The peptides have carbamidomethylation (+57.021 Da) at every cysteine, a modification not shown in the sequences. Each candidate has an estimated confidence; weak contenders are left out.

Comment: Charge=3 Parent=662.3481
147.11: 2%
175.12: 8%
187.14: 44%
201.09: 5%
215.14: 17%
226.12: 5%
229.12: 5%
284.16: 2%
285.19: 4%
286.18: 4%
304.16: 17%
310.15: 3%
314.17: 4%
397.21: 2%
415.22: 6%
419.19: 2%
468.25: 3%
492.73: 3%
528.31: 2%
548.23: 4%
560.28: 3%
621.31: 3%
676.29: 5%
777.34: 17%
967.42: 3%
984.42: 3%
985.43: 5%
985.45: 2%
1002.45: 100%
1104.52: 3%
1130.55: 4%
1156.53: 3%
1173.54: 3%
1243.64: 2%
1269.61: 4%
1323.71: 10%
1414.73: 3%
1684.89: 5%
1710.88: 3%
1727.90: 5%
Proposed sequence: no reliable match
Measured neutral mass: 1984.022 Da

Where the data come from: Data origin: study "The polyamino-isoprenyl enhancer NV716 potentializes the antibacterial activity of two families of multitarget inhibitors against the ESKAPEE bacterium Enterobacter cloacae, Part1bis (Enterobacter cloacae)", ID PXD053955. The sample was sourced from Enterobacter cloacae. The study tests whether the membrane-permeabilizing enhancer NV716 lets oxadiazolone (OX) and cyclipostin/cyclophostin (CyC) inhibitors act on Enterobacter cloacae. It identifies their protein targets by click-chemistry activity-based protein profiling. Cultures were treated with alkyne probes iBPyneOX or CyC32yne plus NV716, or DMSO plus NV716 as the control. Biotin-clicked proteins were enriched on streptavidin and compared by label-free quantification. Sample details: strain: ATCC 23355; material: cell lysate; extract: streptavidin enrichment of click-labelled proteins. The sample was digested using trypsin. MS used: Q Exactive Plus. The peak lists were processed by MaxQuant, which moves fragments of known charge to their 1+ m/z.